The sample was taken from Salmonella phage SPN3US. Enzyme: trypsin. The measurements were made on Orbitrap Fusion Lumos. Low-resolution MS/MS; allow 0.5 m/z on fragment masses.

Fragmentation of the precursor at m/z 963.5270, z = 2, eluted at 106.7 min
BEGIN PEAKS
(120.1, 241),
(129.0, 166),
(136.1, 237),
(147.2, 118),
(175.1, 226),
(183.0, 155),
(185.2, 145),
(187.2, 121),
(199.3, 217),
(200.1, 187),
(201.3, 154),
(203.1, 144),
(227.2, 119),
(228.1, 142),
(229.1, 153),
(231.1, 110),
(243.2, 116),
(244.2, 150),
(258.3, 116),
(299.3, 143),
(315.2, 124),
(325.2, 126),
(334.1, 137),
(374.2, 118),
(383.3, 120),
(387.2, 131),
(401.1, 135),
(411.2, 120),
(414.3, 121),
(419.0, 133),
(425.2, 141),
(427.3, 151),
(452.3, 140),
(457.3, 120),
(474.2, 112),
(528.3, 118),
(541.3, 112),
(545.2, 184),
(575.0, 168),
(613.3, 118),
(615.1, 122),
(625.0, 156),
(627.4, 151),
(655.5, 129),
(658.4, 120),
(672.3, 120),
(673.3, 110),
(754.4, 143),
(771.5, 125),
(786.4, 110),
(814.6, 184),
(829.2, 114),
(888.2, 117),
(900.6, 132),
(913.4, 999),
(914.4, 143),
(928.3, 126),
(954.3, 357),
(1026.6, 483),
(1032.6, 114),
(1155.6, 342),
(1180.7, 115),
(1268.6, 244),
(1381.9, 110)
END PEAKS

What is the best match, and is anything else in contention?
{"MVENALLEIPAGLIEASR": "99%"}

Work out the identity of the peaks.
913.4 = y9, 1026.6 = y10, 954.3 = parent-18^2, 1155.6 = y11, 1268.6 = y12, 175.1 = y1, 545.2 = b5, 203.1 = a2, 914.4 = y9 isotope, 754.4 = b7-17, 771.5 = b7, 457.3 = y9^2 or b4-17, 658.4 = b6, 474.2 = b4, 231.1 = b2, 1381.9 = y13

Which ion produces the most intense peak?
That's y9 at m/z 913.4, in other words the last 9 residues (PAGLIEASR), charge 1+.

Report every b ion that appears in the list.
b2, b4, b5, b6 and b7.